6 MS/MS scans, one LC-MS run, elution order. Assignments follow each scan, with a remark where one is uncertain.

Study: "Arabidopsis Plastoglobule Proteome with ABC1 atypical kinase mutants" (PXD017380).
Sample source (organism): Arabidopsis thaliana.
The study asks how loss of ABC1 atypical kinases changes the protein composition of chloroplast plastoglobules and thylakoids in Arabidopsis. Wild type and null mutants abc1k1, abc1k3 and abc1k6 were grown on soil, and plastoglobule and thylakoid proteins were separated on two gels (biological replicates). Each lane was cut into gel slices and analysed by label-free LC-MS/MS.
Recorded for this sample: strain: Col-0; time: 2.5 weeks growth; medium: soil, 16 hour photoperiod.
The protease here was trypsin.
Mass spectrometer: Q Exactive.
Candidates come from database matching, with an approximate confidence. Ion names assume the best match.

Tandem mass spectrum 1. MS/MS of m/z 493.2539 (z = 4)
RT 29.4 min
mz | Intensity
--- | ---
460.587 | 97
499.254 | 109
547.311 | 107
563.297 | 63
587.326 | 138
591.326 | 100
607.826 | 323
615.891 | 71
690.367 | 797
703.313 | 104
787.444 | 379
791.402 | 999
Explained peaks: 787.444 -> y7, 591.326 -> y10++ +HEK, 690.367 -> y12++ +PT, 460.587 -> y12+++, 791.402 -> y14++ +SD
Candidates, best first:
#1 STSISDPTHEKPGPEFLK (60%)

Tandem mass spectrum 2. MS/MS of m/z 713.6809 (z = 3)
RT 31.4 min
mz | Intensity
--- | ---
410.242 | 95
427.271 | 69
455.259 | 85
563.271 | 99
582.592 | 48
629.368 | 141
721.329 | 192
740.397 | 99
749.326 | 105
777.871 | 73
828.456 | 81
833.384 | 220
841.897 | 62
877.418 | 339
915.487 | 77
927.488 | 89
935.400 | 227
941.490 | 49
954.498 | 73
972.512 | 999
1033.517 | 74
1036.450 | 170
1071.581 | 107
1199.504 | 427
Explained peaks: 563.271 -> y5, 749.326 -> y7 +GE, 935.400 -> y9 +GE, 1036.450 -> y10 +T, 1199.504 -> y11 +Y, 721.329 -> y13++ +GK[Carbamidomethyl], 777.871 -> y14++ +L, 841.897 -> y15++ +Q, 877.418 -> y16++ +A, 833.384 -> y15-NH3++
Candidates, best first:
#1 ANSLAQLGK[Carbamidomethyl]YTGEGESEEAK (40%)

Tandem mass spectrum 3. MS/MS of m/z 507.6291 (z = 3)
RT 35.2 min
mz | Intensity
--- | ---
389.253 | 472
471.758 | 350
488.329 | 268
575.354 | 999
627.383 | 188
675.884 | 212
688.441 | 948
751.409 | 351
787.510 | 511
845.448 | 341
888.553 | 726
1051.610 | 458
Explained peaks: 389.253 -> y3 +GK[Carbamidomethyl]K, 488.329 -> y4 +V, 575.354 -> y5 +S, 688.441 -> y6 +I, 787.510 -> y7 +V, 888.553 -> y8 +T, 1051.610 -> y9 +Y, 675.884 -> y12++ +GLE
Candidates, best first:
#1 GLGLEYTVISVGK[Carbamidomethyl]K (65%)
#2 GLGLEYTVISVGKK[Carbamidomethyl] (5%)
The peaks do not settle the modification site.

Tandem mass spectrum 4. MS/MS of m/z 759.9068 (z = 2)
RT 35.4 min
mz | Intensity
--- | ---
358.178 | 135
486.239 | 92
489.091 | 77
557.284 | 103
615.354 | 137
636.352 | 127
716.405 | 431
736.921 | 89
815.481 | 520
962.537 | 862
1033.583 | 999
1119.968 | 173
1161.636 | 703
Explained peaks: 615.354 -> y5, 716.405 -> y6 +T, 815.481 -> y7 +V, 962.537 -> y8 +F, 1033.583 -> y9 +A, 1161.636 -> y10 +Q, 358.178 -> b4, 486.239 -> b5 +Q, 636.352 -> y11-H2O++
Candidates, best first:
#1 ASAQQAFVTNVINR (90%)
Matched intensity: 90%
Backbone bonds with an ion: 6 of 13
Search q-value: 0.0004
Residues the ladder does not order: A1-Q4, N10-R14

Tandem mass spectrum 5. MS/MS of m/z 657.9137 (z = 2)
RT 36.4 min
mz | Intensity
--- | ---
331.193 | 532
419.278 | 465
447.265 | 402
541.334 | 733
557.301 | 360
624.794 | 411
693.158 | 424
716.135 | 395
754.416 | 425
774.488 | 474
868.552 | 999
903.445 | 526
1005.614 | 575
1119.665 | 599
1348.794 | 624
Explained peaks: 331.193 -> y3 +SPK, 541.334 -> y5 +PL, 868.552 -> y8 +TLL, 1005.614 -> y9 +H, 447.265 -> b4, 774.488 -> b7 +TLL, 419.278 -> a4
Candidates, best first:
#1 PVIHTLLPLSPK (85%)
Matched intensity: 53%
Backbone bonds with an ion: 4 of 11
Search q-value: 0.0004
Residues the ladder does not order: P1-I3, T5-L7, P8-L9, S10-K12

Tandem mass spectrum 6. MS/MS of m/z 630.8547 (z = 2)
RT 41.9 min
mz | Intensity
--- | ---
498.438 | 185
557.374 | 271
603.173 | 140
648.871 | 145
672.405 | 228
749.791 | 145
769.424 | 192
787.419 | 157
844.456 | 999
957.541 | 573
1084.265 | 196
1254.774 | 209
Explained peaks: 557.374 -> y5, 672.405 -> y6 +D, 787.419 -> y7 +N[Deamidated], 844.456 -> y8 +G, 957.541 -> y9 +L, 769.424 -> y7-H2O
Candidates, best first:
#1 GFVLGN[Deamidated]DGVLLR (90%)
Matched intensity: 70%
Backbone bonds with an ion: 5 of 11
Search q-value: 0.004
Residues the ladder does not order: G1-V3, G8-R12